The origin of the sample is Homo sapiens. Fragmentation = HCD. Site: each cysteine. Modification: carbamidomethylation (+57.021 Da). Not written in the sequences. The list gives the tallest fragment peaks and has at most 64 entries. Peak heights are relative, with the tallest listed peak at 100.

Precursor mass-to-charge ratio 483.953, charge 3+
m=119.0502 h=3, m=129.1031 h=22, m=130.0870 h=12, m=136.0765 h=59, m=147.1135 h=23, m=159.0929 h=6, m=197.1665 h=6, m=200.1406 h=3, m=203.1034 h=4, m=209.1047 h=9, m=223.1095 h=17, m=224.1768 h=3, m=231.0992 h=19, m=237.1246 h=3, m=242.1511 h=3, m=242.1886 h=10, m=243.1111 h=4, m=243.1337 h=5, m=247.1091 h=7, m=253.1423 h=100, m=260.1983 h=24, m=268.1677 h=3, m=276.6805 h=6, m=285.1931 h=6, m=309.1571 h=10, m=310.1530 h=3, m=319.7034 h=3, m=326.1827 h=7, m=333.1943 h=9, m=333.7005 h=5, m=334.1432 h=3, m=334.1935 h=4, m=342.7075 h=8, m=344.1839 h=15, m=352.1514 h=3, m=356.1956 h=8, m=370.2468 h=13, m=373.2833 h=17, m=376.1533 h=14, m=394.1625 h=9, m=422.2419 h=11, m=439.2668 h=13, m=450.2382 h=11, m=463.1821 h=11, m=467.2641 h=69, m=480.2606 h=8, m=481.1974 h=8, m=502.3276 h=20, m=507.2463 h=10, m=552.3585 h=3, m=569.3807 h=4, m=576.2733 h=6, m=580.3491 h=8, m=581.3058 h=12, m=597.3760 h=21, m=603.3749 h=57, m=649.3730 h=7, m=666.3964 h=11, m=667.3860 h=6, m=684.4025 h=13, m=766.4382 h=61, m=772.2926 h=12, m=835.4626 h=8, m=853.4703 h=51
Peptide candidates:
* KLQNLSYTEILK [high, 99%]
Chemical formula: C66H112N16O20; Calculated monoisotopic mass: 1448.8239 Da; Matched intensity: 68%; Bond coverage: 9 of 11; From protein: Engulfment and cell motility protein 1 (ELMO1, Q92556); Position in protein: 505-516; Organism: Homo sapiens; Stretches of unproven order: K1-L2, N4-L5
Marked peaks: 129.1031: y1-H2O | 130.0870: y1-NH3 | 136.0765: imm(Y) | 147.1135: y1 | 203.1034: internal TE-CO | 224.1768: b2-H2O | 231.0992: internal TE | 242.1511: internal LQ | 242.1886: b2 | 243.1111: internal QN | 243.1337: internal EI | 260.1983: y2 | 333.7005: b6-H2O^2+ | 334.1432: internal SYT-H2O | 334.1935: b6-NH3^2+ | 342.7075: b6^2+ | 344.1839: internal TEI | 352.1514: internal SYT | 356.1956: internal LQN | 370.2468: b3 | 373.2833: y3 | 376.1533: internal YTE-H2O | 394.1625: internal YTE | 467.2641: b4-NH3 | 481.1974: internal SYTE | 502.3276: y4 | 507.2463: internal YTEI | 569.3807: a5 | 580.3491: b5-NH3 | 597.3760: b5 | 603.3749: y5 | 666.3964: b6-H2O | 667.3860: b6-NH3 | 684.4025: b6 | 766.4382: y6 | 835.4626: y7-H2O | 853.4703: y7